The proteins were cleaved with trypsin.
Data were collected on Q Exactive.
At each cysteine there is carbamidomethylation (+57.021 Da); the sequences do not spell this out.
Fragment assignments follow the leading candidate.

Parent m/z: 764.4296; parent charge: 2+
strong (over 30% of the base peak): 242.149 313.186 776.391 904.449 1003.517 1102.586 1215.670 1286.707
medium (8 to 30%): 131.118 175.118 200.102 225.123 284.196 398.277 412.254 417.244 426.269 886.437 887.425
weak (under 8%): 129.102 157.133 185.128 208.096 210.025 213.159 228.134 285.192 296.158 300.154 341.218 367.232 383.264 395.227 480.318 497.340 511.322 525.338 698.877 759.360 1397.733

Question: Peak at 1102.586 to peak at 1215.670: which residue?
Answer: Gap of 113.084 observed, consistent with residue mass 113.084 for leucine or isoleucine (L/I).

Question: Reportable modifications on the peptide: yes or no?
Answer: No.

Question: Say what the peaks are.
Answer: y1+ 175.118; y3+ 417.244; y6+ 776.391; y7+ 904.449; y8+ 1003.517; y9+ 1102.586; y10+ 1215.670; y11+ 1286.707; b2+ 242.149; b3+ 313.186; b4+ 426.269; b5+ 525.338; y6-NH3+ 759.360; y7-H2O+ 886.437; y7-NH3+ 887.425; y12-NH3+ 1397.733; y12-H2O++ 698.877; b2-NH3+ 225.123; b3-NH3+ 296.158; a3+ 285.192; a4+ 398.277; a5+ 497.340; internal AI-CO 157.133; internal AI 185.128; internal QA 200.102; internal IV 213.159; internal VQ 228.134; internal AIV 284.196; internal AIVV 383.264; internal QAIV 412.254

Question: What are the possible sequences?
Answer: IQAIVVQPFDLER
Probability correct: 0.99

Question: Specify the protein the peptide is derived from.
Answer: Pyoverdine synthetase D (pvdD, Q9I182), residues 1199 to 1211.

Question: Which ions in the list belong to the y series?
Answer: y1, y3, y6, y7, y8, y9, y10 and y11.

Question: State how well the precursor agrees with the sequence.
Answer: The deviation from the calculated m/z of 764.4301 is -0.7 ppm.